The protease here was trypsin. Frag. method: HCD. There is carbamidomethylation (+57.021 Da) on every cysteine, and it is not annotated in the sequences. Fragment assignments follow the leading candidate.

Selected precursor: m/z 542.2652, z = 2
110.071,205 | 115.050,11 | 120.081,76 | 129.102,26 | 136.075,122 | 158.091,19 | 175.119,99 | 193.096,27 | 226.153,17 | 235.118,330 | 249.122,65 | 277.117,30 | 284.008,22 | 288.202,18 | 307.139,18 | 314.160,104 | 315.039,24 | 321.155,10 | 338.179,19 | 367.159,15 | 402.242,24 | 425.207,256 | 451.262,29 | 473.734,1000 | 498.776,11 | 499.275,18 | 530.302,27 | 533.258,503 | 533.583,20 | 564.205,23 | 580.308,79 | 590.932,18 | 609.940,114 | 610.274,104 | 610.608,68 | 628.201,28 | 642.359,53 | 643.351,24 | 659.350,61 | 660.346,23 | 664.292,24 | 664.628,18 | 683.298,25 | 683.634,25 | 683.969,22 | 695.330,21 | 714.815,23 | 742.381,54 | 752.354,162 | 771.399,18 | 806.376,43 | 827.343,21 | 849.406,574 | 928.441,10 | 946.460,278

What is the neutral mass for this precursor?
Neutral mass = 2 × (m/z − 1.00728) = 1082.516 Da.

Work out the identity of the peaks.
y(1) (175.119), y(2) (338.179), y(3) (451.262), y(4) (580.308), y(5) (695.330), y(6) (752.354), y(7) (849.406), y(7)^2 (425.207), y(8) (946.460), y(8)^2 (473.734), b(2) (235.118), y(1)-NH3 (158.091), y(2)-NH3 (321.155), y(8)-H2O (928.441), b(3)-H2O (314.160), precursor-H2O^2 (533.258), internal PPGD (367.159), imm H (110.071), imm Y (136.075)

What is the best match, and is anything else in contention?
HPPGDEIYR
Probability: 85%
Other possibilities: HPPGN(+0.98)EIYR 5%
More than one peptide fits the precursor and some of the fragments.